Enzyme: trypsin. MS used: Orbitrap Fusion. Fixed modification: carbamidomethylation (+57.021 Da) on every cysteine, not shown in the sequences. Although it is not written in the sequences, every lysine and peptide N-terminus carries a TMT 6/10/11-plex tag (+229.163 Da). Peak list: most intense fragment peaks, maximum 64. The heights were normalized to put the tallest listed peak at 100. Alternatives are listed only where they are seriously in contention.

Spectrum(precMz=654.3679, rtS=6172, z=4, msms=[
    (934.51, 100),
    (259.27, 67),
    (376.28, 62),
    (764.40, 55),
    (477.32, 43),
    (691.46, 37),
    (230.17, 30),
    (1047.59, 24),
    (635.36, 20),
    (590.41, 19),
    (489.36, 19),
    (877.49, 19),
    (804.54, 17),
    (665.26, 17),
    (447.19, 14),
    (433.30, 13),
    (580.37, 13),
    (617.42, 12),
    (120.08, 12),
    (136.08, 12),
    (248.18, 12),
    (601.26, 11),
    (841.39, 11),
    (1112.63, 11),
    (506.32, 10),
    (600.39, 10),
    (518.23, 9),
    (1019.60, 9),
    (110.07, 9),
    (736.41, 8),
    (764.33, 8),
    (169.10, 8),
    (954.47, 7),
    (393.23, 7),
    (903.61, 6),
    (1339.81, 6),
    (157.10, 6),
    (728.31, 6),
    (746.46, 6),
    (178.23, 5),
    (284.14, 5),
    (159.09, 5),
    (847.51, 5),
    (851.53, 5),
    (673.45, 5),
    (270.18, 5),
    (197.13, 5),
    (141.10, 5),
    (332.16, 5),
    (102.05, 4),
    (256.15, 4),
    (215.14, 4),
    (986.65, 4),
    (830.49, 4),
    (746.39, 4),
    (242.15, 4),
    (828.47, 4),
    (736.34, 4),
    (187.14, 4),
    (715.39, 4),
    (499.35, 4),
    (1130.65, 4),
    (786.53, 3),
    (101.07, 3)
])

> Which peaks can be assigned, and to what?
102.05: imm. E
136.08: imm. Y
141.10: internal PA-CO
169.10: internal PA
187.14: internal LT-CO
197.13: internal LT-H2O
215.14: internal LT
230.17: tag ion
332.16: internal PAY
376.28: y1+
393.23: b1+
447.19: internal PAYD
477.32: y2+
506.32: b2+
518.23: internal PAYDA
590.41: y3+
635.36: b3+
665.26: internal PAYDAM[Oxidation]
673.45: y4-H2O+
691.46: y4+
736.41: a4+
746.39: b4-H2O+
764.40: b4+
786.53: y5-H2O+
804.54: y5+
877.49: b5+
903.61: y6+
934.51: b6+
986.65: y7-CH4SO+
1019.60: a7+
1047.59: b7+

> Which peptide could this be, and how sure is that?
YIEELGLPAYDAM[Oxidation]VLTLTK (firm, 99%)

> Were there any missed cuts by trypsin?
Missed sites: 0.

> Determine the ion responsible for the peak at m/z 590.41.
m/z 590.41 = y3+; the last 3 residues (LTK), charge 1+.